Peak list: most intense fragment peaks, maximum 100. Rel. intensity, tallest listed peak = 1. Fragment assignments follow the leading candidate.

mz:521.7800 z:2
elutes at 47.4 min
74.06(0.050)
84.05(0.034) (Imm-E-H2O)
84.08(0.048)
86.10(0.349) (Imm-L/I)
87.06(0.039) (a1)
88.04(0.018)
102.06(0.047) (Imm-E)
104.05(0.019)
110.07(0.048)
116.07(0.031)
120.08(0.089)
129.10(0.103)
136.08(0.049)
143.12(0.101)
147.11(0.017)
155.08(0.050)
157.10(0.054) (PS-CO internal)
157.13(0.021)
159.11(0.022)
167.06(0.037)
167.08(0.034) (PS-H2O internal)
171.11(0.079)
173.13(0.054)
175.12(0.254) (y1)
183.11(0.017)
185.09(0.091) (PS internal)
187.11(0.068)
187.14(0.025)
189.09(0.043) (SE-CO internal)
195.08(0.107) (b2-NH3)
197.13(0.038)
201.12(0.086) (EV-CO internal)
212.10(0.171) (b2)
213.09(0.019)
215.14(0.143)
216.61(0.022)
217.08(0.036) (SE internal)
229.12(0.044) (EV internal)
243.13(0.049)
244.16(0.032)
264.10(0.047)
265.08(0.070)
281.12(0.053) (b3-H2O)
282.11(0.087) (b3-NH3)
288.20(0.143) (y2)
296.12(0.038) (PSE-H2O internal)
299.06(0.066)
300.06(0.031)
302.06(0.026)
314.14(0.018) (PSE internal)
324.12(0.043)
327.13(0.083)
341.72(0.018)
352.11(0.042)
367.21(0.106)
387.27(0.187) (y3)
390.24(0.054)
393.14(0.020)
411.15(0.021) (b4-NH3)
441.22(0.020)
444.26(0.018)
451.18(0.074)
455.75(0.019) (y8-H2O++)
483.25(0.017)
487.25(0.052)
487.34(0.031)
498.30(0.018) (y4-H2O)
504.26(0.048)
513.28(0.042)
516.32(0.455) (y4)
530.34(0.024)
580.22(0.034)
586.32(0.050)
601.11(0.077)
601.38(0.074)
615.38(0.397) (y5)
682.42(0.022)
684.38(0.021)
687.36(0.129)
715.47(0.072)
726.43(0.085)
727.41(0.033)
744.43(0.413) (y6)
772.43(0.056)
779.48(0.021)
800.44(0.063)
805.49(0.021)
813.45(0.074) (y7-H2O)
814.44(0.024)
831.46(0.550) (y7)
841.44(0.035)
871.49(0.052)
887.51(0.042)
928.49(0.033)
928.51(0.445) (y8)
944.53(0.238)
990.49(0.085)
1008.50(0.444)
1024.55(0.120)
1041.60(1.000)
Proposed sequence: NPSEVEVLR
Estimated probability: 99%
Not ruled out: n/a
Mods: none; Calculated monoisotopic mass: 1041.5455 Da; Precursor mass error: -0.0 ppm; Cleavages seen: 8 of 8; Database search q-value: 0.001; Measured neutral mass: 1041.545 Da; Residues the ladder does not order: none

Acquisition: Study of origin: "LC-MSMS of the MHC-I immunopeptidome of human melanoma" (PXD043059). Sample origin: Homo sapiens. The sample: extract: MHC class I immunoprecipitated peptides. Enzyme field: none; sample not digested. Source instrument: orbitrap.